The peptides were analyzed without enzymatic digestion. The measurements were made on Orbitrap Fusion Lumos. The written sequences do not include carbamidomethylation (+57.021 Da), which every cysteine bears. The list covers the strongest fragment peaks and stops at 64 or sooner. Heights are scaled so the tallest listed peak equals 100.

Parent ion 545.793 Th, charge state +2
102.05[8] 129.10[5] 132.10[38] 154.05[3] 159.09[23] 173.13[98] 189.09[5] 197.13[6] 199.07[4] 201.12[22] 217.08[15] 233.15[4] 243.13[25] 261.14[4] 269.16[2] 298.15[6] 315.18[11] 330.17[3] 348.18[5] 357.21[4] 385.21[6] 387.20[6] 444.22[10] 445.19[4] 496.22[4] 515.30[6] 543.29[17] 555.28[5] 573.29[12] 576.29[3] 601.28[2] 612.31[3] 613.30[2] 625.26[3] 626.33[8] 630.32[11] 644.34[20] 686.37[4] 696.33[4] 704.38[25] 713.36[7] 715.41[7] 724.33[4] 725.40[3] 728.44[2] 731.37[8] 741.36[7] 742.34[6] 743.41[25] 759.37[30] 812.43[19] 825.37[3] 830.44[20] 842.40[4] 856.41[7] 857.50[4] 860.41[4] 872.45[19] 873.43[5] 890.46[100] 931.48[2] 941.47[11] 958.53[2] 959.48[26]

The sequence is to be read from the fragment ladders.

A neutral mass of 1089.571 Da follows from the precursor at m/z 545.793 with charge 2+.

Beginning at water plus a proton (19.018), read the y ions from the C-terminus:
y1 132.10: +113.08 = L/I
y2 261.14: +129.04 = E
y3 348.18: +87.04 = S
y5 576.29: +228.11 = maybe D + L/I, or E + V, or M + P; order not shown
y6 704.38: +128.09 = K
y7 890.46: +186.08 = W
Beyond the last y ion, up to the whole peptide (MH+): 200.12 = maybe L/I + S, or T + V; order not shown

b series, N-terminal residue first, counted from a proton (1.007):
b2 201.12: +200.11 = maybe L/I + S, or T + V; order not shown
b3 387.20: +186.08 = W
b4 515.30: +128.10 = K
b5 644.34: +129.04 = E
b6 743.41: +99.07 = V
b7 830.44: +87.03 = S
b8 959.48: +129.04 = E
The last b ion falls 113.09 short of MH+ minus water, which corresponds to L/I

From these steps alone: [200.11 Da]WKEVSEL. L = Leu or Ile.

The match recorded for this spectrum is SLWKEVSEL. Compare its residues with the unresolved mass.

200.11 Da is SL, whose residues add up to 200.116.
Its calculated mass is 1089.571 Da, and the precursor gives 1089.571.

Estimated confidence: 99%
Fragment matches: 132.10 y1; 261.14 y2; 348.18 y3; 576.29 y5; 704.38 y6; 890.46 y7; 201.12 b2; 387.20 b3; 515.30 b4; 644.34 b5; 743.41 b6; 830.44 b7; 959.48 b8; 243.13 y2-H2O; 330.17 y3-H2O; 686.37 y6-H2O; 872.45 y7-H2O; 873.43 y7-NH3; 626.33 b5-H2O; 725.40 b6-H2O; 812.43 b7-H2O; 941.47 b8-H2O; 173.13 a2; 715.41 a6; 931.48 a8; 189.09 int SE-CO; 199.07 int SE-H2O; 217.08 int SE; 315.18 int WK; 357.21 int KEV; 445.19 int EVSE; 543.29 int WKEV; 102.05 imm E; 159.09 imm W